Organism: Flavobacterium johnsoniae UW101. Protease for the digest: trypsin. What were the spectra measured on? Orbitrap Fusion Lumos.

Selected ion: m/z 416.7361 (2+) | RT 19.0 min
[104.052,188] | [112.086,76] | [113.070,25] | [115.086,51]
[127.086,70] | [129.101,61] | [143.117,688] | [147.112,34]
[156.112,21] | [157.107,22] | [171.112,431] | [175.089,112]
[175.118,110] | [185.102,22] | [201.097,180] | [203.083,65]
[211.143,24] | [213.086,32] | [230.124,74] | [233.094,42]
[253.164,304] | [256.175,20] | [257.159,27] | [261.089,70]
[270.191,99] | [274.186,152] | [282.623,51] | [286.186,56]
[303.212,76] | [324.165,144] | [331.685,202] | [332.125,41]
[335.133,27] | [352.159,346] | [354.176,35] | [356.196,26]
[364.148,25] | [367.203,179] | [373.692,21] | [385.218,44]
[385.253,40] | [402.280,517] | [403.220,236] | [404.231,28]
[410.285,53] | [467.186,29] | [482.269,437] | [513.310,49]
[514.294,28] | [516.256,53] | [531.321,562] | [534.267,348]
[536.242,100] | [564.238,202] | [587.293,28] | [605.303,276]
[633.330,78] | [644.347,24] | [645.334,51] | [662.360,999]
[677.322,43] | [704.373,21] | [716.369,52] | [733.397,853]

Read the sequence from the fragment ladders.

Charge 2+ and m/z 416.7361 put the neutral mass of the precursor at 831.458 Da.

The y ladder begins at 19.018 (water plus a proton) and is read from the C-terminus:
y1 147.112: +128.094 = K
y2 303.212: +156.100 = R
y3 402.280: +99.068 = V
y4 531.321: +129.041 = E
y5 662.360: +131.039 = M
y6 733.397: +71.037 = A
Subtracting the last y ion from MH+: 99.07 = V

Matched to VAMEVRK, 831.464 Da calc.

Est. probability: 0.99
Fragment matches: 104.052 is immonium M, 112.086 is immonium R-NH3, 129.101 is y1-H2O, 143.117 is a2, 147.112 is y1, 171.112 is b2, 175.089 is internal AM-CO, 203.083 is internal AM, 233.094 is internal ME-CO, 256.175 is internal VR, 257.159 is y4-H2O++, 261.089 is internal ME, 286.186 is y2-NH3, 303.212 is y2, 331.685 is y5++, 332.125 is internal AME, 367.203 is y6++, 385.218 is internal EVR, 385.253 is y3-NH3, 402.280 is y3, 513.310 is y4-H2O, 514.294 is y4-NH3, 516.256 is internal MEVR, 531.321 is y4, 644.347 is y5-H2O, 645.334 is y5-NH3, 662.360 is y5, 716.369 is y6-NH3, 733.397 is y6